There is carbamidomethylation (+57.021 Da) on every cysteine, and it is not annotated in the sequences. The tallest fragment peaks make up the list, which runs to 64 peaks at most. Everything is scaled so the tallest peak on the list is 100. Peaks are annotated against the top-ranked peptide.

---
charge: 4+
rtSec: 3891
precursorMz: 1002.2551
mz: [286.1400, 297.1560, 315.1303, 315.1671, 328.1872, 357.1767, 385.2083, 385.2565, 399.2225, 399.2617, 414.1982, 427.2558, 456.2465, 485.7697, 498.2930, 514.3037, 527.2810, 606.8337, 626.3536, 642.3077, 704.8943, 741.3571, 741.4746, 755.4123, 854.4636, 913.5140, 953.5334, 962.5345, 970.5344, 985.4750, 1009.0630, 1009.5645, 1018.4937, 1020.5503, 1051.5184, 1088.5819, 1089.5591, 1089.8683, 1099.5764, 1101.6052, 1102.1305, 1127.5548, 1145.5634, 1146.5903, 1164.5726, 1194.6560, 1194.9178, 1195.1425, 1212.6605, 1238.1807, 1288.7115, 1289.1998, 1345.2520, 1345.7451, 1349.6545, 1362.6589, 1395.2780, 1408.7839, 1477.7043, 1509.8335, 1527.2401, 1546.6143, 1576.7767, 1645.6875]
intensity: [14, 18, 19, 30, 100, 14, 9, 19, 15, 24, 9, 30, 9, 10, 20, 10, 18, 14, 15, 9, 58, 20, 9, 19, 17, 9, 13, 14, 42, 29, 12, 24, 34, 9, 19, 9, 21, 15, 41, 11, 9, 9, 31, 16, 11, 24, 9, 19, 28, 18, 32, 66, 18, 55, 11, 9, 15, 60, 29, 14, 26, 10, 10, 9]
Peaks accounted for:
- y3 +PLR, 385.2565
- y4 +E, 514.3037
- y8, 913.5140
- y9 +G, 970.5344
- y9^2, 485.7697
- y10 +E, 1099.5764
- y11 +I, 1212.6605
- y11^2, 606.8337
- y13 +PV, 1408.7839
- y13^2, 704.8943
- y14 +T, 1509.8335
- y14^2, 755.4123
- y18^2, 962.5345
- y20^2 +HD, 1088.5819
- y25^2, 1362.6589
- y27^2 +TE, 1477.7043
- y27^3, 985.4750
- y28^2 +V, 1527.2401
- y28^3, 1018.4937
- y29^2 +V, 1576.7767
- y29^3, 1051.5184
- y31^3 +DL, 1127.5548
- b3 +LVD, 328.1872
- b4 +V, 427.2558
- b5 +A, 498.2930
- b6 +Q, 626.3536
- b8 +DL, 854.4636
- b9 +V, 953.5334
- y11-H2O, 1194.6560
- a4, 399.2617
- int DVA, 286.1400
- int AQD, 315.1303
- int QDL, 357.1767
- int VDVA, 385.2083
- int DGIL, 399.2225
- int DVAQ, 414.1982
- int QDLV, 456.2465
Peptide call: LVDVAQDLVVTEDDCGTHDGILMTPVIEGGDVKEPLR [99%]
Mods: only the fixed ones
Formula: C171H281N45O61S2
Error: +5.0 ppm
Matched intensity: 62%
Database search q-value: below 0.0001
Protein match: DNA-directed RNA polymerase subunit beta' (rpoC, Q7N9A3)
Protein positions: 800-836
Measured neutral mass: 4004.991 Da

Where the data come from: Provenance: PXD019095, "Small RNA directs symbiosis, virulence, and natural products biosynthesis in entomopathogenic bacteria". The sample was obtained from Photorhabdus laumondii. The sample was digested using trypsin. Recorded on Q Exactive.